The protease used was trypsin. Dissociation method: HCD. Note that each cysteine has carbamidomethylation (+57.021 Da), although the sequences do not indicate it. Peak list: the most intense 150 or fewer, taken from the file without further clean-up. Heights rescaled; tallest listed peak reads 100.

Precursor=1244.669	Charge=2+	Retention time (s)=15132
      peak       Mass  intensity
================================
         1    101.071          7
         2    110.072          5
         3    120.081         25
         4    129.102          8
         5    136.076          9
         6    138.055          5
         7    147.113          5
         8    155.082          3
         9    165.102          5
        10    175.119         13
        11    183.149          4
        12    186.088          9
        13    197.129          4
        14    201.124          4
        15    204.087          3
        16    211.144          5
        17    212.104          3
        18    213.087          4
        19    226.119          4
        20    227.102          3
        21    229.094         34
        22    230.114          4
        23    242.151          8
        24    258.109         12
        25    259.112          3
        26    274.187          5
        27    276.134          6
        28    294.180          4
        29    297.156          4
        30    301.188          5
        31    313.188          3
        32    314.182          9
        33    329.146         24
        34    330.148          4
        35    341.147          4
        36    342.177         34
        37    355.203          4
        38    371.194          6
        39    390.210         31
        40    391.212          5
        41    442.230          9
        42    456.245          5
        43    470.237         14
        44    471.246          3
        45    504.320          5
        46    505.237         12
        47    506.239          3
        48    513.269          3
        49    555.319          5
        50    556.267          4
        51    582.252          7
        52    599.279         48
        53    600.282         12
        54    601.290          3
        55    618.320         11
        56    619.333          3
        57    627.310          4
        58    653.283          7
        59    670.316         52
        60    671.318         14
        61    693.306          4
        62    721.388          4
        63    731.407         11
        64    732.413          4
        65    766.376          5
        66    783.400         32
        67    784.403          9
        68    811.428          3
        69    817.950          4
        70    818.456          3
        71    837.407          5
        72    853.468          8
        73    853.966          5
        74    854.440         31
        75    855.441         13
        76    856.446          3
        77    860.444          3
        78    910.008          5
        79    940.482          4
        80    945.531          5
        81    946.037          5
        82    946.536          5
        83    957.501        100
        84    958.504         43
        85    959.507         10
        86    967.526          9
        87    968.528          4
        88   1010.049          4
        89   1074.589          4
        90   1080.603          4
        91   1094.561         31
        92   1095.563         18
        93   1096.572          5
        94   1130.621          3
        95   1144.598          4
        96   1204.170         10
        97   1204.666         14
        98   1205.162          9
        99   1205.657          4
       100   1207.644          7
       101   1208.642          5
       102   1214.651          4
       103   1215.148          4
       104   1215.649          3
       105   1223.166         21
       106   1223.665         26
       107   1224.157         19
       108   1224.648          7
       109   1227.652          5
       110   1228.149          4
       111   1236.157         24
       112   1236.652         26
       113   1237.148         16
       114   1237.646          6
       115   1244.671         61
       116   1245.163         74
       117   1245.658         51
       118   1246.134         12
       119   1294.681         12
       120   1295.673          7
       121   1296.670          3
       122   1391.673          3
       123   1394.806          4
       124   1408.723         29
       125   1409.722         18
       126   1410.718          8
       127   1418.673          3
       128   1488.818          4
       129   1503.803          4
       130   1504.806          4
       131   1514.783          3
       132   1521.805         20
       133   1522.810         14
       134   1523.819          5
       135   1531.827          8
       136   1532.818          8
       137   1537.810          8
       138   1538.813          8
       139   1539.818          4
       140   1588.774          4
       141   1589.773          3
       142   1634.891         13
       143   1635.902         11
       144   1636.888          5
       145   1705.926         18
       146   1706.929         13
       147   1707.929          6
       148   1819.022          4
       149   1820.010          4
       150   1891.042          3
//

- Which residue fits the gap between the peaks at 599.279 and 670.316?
  Measured gap 71.037 versus residue mass 71.037: a match to alanine (A).

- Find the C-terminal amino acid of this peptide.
  R (arginine).

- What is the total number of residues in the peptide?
  22 residues long.

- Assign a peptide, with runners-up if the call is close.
  [Carbamyl]-GQIQEAIALINSLHPELLDTNR
Reliability: very strong
Not ruled out: nothing close

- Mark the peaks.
  175.119 [y1+ +R]; 390.210 [y3+ +TN]; 505.237 [y4+ +D]; 618.320 [y5+ +L]; 731.407 [y6+ +L]; 860.444 [y7+ +E]; 957.501 [y8+ +P]; 1094.561 [y9+ +H]; 1207.644 [y10+ +L]; 1294.681 [y11+ +S]; 1408.723 [y12+ +N]; 1521.805 [y13+ +I]; 1634.891 [y14+ +L]; 817.950 [y14++]; 1705.926 [y15+ +A]; 853.468 [y15++]; 1819.022 [y16+ +I]; 910.008 [y16++]; 945.531 [y17++ +A]; 1010.049 [y18++ +E]; 1130.621 [y20++ +IQ]; 229.094 [b2+ +[Carbamyl]-GQ]; 342.177 [b3+ +I]; 470.237 [b4+ +Q]; 599.279 [b5+ +E]; 670.316 [b6+ +A]; 783.400 [b7+ +I]; 854.440 [b8+ +A]; 967.526 [b9+ +L]; 1080.603 [b10+ +I]; 1531.827 [b14+]; 940.482 [y8-NH3+]; 1503.803 [y13-H2O+]; 582.252 [b5-NH3+]; 653.283 [b6-NH3+]; 766.376 [b7-NH3+]; 837.407 [b8-NH3+]; 314.182 [a3+]; 1236.157 [precursor-NH3++]; 1244.671 [precursor++]; 201.124 [internal SL]; 227.102 [internal PE]; 230.114 [internal QE-CO]; 242.151 [internal QI]; 258.109 [internal QE]; 329.146 [internal QEA]; 371.194 [internal IQE]; 442.230 [internal IQEA]; 471.246 [internal ELLD]; 101.071 [Imm-Q]; 110.072 [Imm-H]; 259.112 [internal QE isotope]; 330.148 [internal QEA isotope]; 391.212 [y3+ isotope]; 506.239 [y4+ isotope]; 600.282 [b5+ isotope]; 601.290 [b5+ 2nd isotope]; 671.318 [b6+ isotope]; 732.413 [y6+ isotope]; 784.403 [b7+ isotope]; 818.456 [y14++ isotope]; 853.966 [y15++ isotope]; 855.441 [b8+ isotope]; 856.446 [b8+ 2nd isotope]; 946.037 [y17++ isotope]; 946.536 [y17++ 2nd isotope]; 958.504 [y8+ isotope]; 959.507 [y8+ 2nd isotope]; 968.528 [b9+ isotope]; 1095.563 [y9+ isotope]; 1096.572 [y9+ 2nd isotope]; 1208.642 [y10+ isotope]; 1236.652 [precursor-NH3++ isotope]; 1237.148 [precursor-NH3++ 2nd isotope]; 1237.646 [precursor-NH3++ 3rd isotope]; 1245.163 [precursor++ isotope]; 1245.658 [precursor++ 2nd isotope]; 1295.673 [y11+ isotope]; 1296.670 [y11+ 2nd isotope]; 1409.722 [y12+ isotope]; 1410.718 [y12+ 2nd isotope]; 1504.806 [y13-H2O+ isotope]; 1522.810 [y13+ isotope]; 1523.819 [y13+ 2nd isotope]; 1532.818 [b14+ isotope]; 1635.902 [y14+ isotope]; 1706.929 [y15+ isotope]; 1707.929 [y15+ 2nd isotope]; 1820.010 [y16+ isotope]

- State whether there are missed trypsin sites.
  Zero.

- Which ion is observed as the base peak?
  That's y8+ at m/z 957.501, in other words the last 8 residues (PELLDTNR), charge 1+.

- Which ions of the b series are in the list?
  b2, b3, b4, b5, b6, b7, b8, b9, b10 and b14.